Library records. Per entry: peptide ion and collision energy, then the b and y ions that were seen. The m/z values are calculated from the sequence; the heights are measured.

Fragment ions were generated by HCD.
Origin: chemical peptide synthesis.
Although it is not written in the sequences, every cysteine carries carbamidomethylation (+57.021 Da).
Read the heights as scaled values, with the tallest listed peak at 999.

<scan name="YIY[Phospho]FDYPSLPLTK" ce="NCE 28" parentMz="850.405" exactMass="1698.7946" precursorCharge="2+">
<mzs>1423.655 1242.512 1180.625 1129.428 1033.556 945.343 918.529 782.280 768.873 755.466 667.253 658.413 571.381 520.184 458.297 361.245 277.155 248.160 147.113</mzs>
<intensities>490 40 330 20 300 100 400 290 50 999 100 50 80 659 959 30 410 120 40</intensities>
<ion>"y11" "b9" "y10" "b8" "y9" "b6" "y8" "b5" "y12++" "y7" "b4" "y6" "y5" "b3" "y4" "y3" "b2" "y2" "y1"</ion>
</scan>

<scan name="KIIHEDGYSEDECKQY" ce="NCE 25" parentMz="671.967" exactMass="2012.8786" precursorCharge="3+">
<mzs>1287.585 1278.494 1172.558 1058.410 1043.516 971.378 956.484 943.399 916.910 886.857 852.880 842.335 830.315 793.420 788.833 761.786 736.399 727.308 708.818 697.264 644.296 621.372 611.240 598.265 586.783 529.708 522.261 492.329 486.192 478.745 438.235 421.671 397.214 368.703 364.158 355.270 311.190 310.140 299.636 246.668 242.186 182.081</mzs>
<intensities>30 30 50 260 130 230 350 70 849 90 739 589 150 160 230 30 110 250 410 20 609 80 60 370 659 170 609 200 70 689 200 130 100 180 40 160 80 220 20 30 40 999</intensities>
<ion>"b11" "y10" "b10" "y8" "b9" "y7" "b8" "y15++" "b15++" "y14++" "b14++" "y6" "y13++" "b7" "b13++" "y12++" "b6" "y5" "b12++" "y11++" "b11++" "b5" "y9++" "y4" "b10++" "y8++" "b9++" "b4" "y7++" "b8++" "y3" "y6++" "b7++" "b6++" "y5++" "b3" "b5++" "y2" "y4++" "b4++" "b2" "y1"</ion>
</scan>

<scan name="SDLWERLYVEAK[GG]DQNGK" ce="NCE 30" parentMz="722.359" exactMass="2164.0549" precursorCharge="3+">
<mzs>1162.589 1063.521 1003.480 982.005 925.463 900.457 874.438 832.424 803.401 787.373 561.263 532.264 502.230 446.236 437.723 394.190 318.177 316.150 204.134 203.066 147.113</mzs>
<intensities>260 390 579 240 999 420 509 440 440 290 440 110 110 240 270 130 140 120 250 280 300</intensities>
<ion>"b9" "b8" "y8" "y15++" "y14++" "b7" "y7" "y13++" "y6" "b6" "y5" "b8++" "b4" "y4" "y7++" "b6++" "y3" "b3" "y2" "b2" "y1"</ion>
</scan>

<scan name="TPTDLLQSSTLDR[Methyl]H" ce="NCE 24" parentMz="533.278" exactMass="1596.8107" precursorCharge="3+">
<mzs>957.475 856.441 829.416 769.409 748.889 742.384 721.878 700.362 655.352 649.839 641.350 592.325 554.305 535.783 528.266 479.241 441.220 415.212 371.696 328.180 326.194 300.155 277.656 199.108 163.600 156.077</mzs>
<intensities>60 45 388 104 254 209 134 999 388 224 254 194 313 179 224 134 283 164 164 149 45 30 60 254 75 104</intensities>
<ion>"y8" "b8" "y7" "b7" "y13++" "y6" "b13++" "y12++" "y5" "y11++" "b6" "y10++" "y4" "y9++" "b5" "y8++" "y3" "y7++" "y6++" "y5++" "y2" "b3" "y4++" "b2" "y2++" "y1"</ion>
</scan>

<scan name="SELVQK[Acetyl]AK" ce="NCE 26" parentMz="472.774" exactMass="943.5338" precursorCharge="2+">
<mzs>857.509 728.466 615.382 516.314 429.234 388.255 364.737 330.166 308.195 218.150 217.082 147.113</mzs>
<intensities>10 999 699 579 50 180 140 390 40 70 939 90</intensities>
<ion>"y7" "y6" "y5" "y4" "b4" "y3" "y6++" "b3" "y5++" "y2" "b2" "y1"</ion>
</scan>

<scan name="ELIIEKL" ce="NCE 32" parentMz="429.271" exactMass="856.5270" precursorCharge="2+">
<mzs>726.440 615.408 502.324 389.239 356.218 308.207 260.197 243.134 132.102</mzs>
<intensities>80 410 310 440 250 20 639 999 110</intensities>
<ion>"b6" "y5" "y4" "y3" "b3" "y5++" "y2" "b2" "y1"</ion>
</scan>

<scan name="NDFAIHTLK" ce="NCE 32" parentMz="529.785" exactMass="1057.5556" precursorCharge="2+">
<mzs>944.520 912.457 829.493 799.373 698.326 682.425 611.388 561.267 498.303 472.764 448.183 415.250 377.146 361.245 341.716 306.197 260.197 230.077 147.113</mzs>
<intensities>170 20 739 50 50 999 569 30 669 170 190 290 529 310 70 40 110 969 290</intensities>
<ion>"y8" "b8" "y7" "b7" "b6" "y6" "y5" "b5" "y4" "y8++" "b4" "y7++" "b3" "y3" "y6++" "y5++" "y2" "b2" "y1"</ion>
</scan>

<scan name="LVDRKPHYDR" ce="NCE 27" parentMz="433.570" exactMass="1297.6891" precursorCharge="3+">
<mzs>687.321 612.383 593.310 590.268 562.796 543.776 486.262 453.209 423.751 344.164 295.638 213.160 175.119</mzs>
<intensities>90 130 829 150 120 999 290 300 360 160 70 60 290</intensities>
<ion>"y5" "b5" "y9++" "y4" "b9++" "y8++" "y7++" "y3" "b7++" "y5++" "y4++" "b2" "y1"</ion>
</scan>

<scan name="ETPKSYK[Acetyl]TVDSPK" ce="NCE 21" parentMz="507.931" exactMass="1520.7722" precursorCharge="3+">
<mzs>816.446 696.872 688.341 646.341 597.822 545.293 490.258 446.225 408.727 331.198 323.674 273.150 244.166 231.098</mzs>
<intensities>20 10 40 999 20 150 50 150 50 30 60 30 10 60</intensities>
<ion>"y7" "y12++" "b12++" "y6" "y10++" "y5" "y8++" "y4" "y7++" "y3" "y6++" "y5++" "y2" "b2"</ion>
</scan>

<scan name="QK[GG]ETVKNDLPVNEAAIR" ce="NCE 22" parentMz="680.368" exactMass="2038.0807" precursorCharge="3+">
<mzs>1211.638 1170.611 1097.595 1057.527 982.568 869.484 834.949 828.457 805.413 772.431 770.428 740.891 719.904 700.362 683.870 673.363 670.370 634.336 585.809 559.320 529.267 500.246 491.788 435.246 430.277 371.204 359.240 288.203 175.119</mzs>
<intensities>20 70 20 10 50 999 110 10 20 100 50 10 20 60 50 280 100 30 300 60 80 20 70 789 80 30 20 10 30</intensities>
<ion>"y11" "b9" "y10" "b8" "y9" "y8" "y15++" "b6" "b13++" "y7" "y14++" "b12++" "y13++" "b5" "b11++" "y6" "y12++" "b10++" "b9++" "y5" "b8++" "b3" "y9++" "y8++" "y4" "b2" "y3" "y2" "y1"</ion>
</scan>